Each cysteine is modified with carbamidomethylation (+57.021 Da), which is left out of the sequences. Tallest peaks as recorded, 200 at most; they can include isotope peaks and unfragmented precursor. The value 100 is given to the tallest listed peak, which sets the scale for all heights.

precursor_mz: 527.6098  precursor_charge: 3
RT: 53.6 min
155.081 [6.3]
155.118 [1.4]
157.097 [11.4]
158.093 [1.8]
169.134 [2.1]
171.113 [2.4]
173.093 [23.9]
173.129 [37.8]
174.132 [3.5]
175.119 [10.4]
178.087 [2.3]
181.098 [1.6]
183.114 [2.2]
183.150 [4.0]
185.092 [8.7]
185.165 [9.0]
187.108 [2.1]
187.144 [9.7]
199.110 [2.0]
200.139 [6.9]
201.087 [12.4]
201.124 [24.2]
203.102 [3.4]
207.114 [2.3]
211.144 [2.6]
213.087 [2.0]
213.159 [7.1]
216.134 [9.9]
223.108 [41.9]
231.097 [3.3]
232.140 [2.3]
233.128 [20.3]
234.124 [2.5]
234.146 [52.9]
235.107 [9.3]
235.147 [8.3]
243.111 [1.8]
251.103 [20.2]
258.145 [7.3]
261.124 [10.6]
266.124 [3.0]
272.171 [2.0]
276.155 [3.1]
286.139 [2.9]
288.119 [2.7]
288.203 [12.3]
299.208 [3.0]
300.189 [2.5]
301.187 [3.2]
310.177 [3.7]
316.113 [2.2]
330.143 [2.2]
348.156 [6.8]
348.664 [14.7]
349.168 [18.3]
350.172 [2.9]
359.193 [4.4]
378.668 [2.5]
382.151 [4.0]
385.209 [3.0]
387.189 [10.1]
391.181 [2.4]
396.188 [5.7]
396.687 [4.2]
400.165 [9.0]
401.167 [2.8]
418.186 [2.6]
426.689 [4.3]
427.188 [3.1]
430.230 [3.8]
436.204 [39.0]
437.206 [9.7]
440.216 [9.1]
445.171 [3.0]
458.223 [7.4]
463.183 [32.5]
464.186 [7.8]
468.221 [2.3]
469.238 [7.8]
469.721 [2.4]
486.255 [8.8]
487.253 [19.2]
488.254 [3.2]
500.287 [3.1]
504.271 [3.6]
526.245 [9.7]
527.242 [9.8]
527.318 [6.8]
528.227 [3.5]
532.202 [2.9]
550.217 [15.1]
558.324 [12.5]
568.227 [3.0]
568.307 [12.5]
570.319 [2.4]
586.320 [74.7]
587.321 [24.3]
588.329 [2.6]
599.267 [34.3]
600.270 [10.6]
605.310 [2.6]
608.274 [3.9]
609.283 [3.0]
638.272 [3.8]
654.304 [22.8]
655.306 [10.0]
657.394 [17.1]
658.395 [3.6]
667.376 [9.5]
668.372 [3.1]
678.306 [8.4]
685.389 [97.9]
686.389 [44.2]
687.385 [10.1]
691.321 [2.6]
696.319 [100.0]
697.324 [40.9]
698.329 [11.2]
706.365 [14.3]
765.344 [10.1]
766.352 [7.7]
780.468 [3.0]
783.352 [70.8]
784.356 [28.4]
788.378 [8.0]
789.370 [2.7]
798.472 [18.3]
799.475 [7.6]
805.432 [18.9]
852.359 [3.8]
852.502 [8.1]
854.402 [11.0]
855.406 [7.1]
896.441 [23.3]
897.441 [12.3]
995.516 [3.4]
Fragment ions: int. AT-H2O at 155.081; int. GV at 157.097; int. AT at 173.093; int. IS-CO at 173.129; int. IS-CO isotope at 174.132; b2-NH3 at 183.114; int. SP at 185.092; int. VI-CO at 185.165; b2 at 200.139; int. IS at 201.124; int. TE-CO at 203.102; int. TE-H2O at 213.087; int. VI at 213.159; y2-H2O at 216.134; int. YS-CO at 223.108; int. TE at 231.097; int. PY-CO at 233.128; y2 at 234.146; y2 isotope at 235.147; int. YS at 251.103; int. PY at 261.124; int. EGV at 286.139; int. TEG at 288.119; int. VIS at 300.189; b3 at 301.187; int. SPY-H2O at 330.143; int. SPY at 348.156; y6++ at 348.664; y3 at 349.168; y3 isotope at 350.172; int. EGVV at 385.209; int. TEGV at 387.189; b4 at 430.230; y4 at 436.204; y4 isotope at 437.206; int. PYSD at 463.183; int. PYSD isotope at 464.186; b5-H2O at 469.238; b5 at 487.253; b5 isotope at 488.254; int. PYSDS at 550.217; a6 at 558.324; b6-H2O at 568.307; b6 at 586.320; b6 isotope at 587.321; b6 2nd isotope at 588.329; y5 at 599.267; y5 isotope at 600.270; a7 at 657.394; a7 isotope at 658.395; b7-H2O at 667.376; y6-H2O at 678.306; b7 at 685.389; b7 isotope at 686.389; y6 at 696.319; y6 isotope at 697.324; y6 2nd isotope at 698.329; y7-H2O at 765.344; y7-H2O isotope at 766.352; b8-H2O at 780.468; y7 at 783.352; y7 isotope at 784.356; b8 at 798.472; b8 isotope at 799.475; y8 at 896.441; y8 isotope at 897.441
Proposed peptides:
1. KATEGVVISPYSDSK, probability 99%
Mods: none
Formula: C69H113N17O25
Mass error: -1.1 ppm
Explained intensity: 76%
Cleavages seen: 12 of 14
Measured neutral mass: 1579.808 Da
Order not fixed by the main ion series: K1-A2, S14-K15

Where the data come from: Digested with trypsin. Recorded on Q Exactive.